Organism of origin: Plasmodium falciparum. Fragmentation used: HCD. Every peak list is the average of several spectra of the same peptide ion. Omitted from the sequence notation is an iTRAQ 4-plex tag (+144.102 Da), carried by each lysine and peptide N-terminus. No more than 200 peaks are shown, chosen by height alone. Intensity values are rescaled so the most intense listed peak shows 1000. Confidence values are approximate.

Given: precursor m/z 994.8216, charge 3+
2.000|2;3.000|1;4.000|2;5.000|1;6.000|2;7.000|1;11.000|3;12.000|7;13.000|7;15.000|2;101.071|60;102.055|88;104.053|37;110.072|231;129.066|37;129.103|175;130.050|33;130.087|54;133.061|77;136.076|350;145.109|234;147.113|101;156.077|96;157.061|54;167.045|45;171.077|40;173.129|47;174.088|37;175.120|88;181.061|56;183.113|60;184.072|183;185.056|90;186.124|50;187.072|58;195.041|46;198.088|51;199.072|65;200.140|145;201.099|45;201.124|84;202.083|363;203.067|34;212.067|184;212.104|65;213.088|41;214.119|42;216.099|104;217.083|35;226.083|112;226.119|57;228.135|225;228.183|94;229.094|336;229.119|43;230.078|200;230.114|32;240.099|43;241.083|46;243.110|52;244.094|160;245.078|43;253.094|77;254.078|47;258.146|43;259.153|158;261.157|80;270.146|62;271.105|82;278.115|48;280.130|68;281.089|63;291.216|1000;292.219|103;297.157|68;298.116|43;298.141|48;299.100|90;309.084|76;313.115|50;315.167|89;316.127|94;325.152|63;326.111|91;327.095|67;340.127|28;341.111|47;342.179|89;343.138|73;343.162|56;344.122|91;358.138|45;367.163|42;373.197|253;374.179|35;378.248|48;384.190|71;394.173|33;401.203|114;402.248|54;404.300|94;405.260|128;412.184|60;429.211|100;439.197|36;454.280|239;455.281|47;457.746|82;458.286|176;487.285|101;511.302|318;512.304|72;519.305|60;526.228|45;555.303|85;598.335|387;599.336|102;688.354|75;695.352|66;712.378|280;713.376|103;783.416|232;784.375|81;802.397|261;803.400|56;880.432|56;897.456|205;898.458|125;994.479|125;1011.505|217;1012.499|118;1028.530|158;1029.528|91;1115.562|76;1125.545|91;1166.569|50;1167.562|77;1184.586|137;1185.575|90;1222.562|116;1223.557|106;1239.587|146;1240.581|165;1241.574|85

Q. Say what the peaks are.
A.
imm Y 136.076
whole tag 145.109
internal IS-CO 173.129
internal SN-CO 174.088
internal IS-H2O 183.113
internal SN-H2O 184.072
internal NI-CO 200.140
internal NN-CO 201.099
internal IS 201.124
internal SN 202.083
internal NI 228.135
internal NN 229.094
b1 259.153
y1 291.216
y1 isotope 292.219
internal NIS-H2O 297.157
internal SNN-H2O 298.116
internal NIS 315.167
internal SNN 316.127
internal NNI 342.179
internal NNN 343.138
b2 373.197
internal NISN 429.211
y2 454.280
y2 isotope 455.281
a3 458.286
y3 511.302
y3 isotope 512.304
b4-H2O 555.303
y4 598.335
y4 isotope 599.336
y5-NH3 695.352
y5 712.378
y5 isotope 713.376
y6 783.416
b6-NH3 784.375
y7-NH3 880.432
y7 897.456
y7 isotope 898.458
y8 1011.505
y8 isotope 1012.499
b8 1028.530
b8 isotope 1029.528
b9 1115.562
y9 1125.545
b10-H2O 1184.586
b10-NH3 1185.575
y10-NH3 1222.562
y10-NH3 isotope 1223.557
y10 1239.587
y22-NH3(2+) 1240.581

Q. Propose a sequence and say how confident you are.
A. NNISNNINSSINSNINNNNANSGYK
Confidence: high

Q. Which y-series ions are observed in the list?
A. y1, y2, y3, y4, y5, y6, y7, y8, y9 and y10.

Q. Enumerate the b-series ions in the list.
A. b1, b2, b8 and b9.

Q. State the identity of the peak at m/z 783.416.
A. The peak at m/z 783.416 is the ion y6, which here means the last 6 residues (ANSGYK), charge 1+.